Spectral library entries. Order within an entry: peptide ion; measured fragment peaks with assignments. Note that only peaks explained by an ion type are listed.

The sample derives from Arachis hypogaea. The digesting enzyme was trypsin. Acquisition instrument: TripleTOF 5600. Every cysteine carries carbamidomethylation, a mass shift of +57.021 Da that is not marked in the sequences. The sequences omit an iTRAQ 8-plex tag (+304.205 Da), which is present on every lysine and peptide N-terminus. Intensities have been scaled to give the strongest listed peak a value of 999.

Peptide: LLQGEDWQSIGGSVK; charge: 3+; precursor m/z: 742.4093
159.093	714	imm W
187.071	41	int. GE
302.111	76	int. DW
305.209	153	whole tag
390.296	90	a1
418.292	663	b1
451.315	464	y1
503.378	55	a2
531.377	442	b2
550.389	112	y2
631.437	47	a3
637.411	55	y3
659.432	381	b3
694.434	193	y4
716.470	46	b4
751.453	588	y5
817.500	37	a5
845.516	110	b5
864.541	64	y6
951.584	58	y7
960.525	999	b6
1118.602	55	a7
1146.610	116	b7
1274.683	48	b8
1343.684	79	b9-H2O
1361.695	50	b9
ID confidence: 99%